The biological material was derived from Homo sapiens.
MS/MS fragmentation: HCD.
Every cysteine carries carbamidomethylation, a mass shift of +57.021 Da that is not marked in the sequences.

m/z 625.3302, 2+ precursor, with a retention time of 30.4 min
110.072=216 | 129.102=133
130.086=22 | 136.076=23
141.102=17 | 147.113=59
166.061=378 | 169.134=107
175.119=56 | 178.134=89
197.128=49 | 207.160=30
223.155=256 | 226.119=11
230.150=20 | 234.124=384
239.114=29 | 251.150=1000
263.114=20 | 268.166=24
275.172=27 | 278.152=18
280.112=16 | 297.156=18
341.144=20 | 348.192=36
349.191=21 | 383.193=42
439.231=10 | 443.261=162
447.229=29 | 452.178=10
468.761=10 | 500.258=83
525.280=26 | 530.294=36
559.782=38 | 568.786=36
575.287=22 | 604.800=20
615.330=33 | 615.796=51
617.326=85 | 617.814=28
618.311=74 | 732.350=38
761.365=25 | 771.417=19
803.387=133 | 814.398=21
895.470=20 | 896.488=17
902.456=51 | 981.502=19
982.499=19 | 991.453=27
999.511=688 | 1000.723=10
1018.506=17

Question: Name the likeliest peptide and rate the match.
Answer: LHPVADSSPAGAK [0.99]

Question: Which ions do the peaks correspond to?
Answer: immonium H at 110.072 | y_1-H2O at 129.102 | y_1-NH3 at 130.086 | y_1 at 147.113 | internal PV-CO at 169.134 | internal PV at 197.128 | a_2 at 223.155 | internal PAG at 226.119 | b_2 at 251.150 | internal PVA at 268.166 | y_3 at 275.172 | internal PAGA at 297.156 | internal PVAD at 383.193 | y_5 at 443.261 | y_11(2+) at 500.258 | y_6 at 530.294 | y_12-H2O(2+) at 559.782 | y_12(2+) at 568.786 | b_6-H2O at 615.330 | y_7 at 617.326 | y_8 at 732.350 | y_9 at 803.387 | y_10 at 902.456 | y_11-H2O at 981.502 | y_11-H2O M+1 at 982.499 | y_11 at 999.511

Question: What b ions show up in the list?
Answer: b2.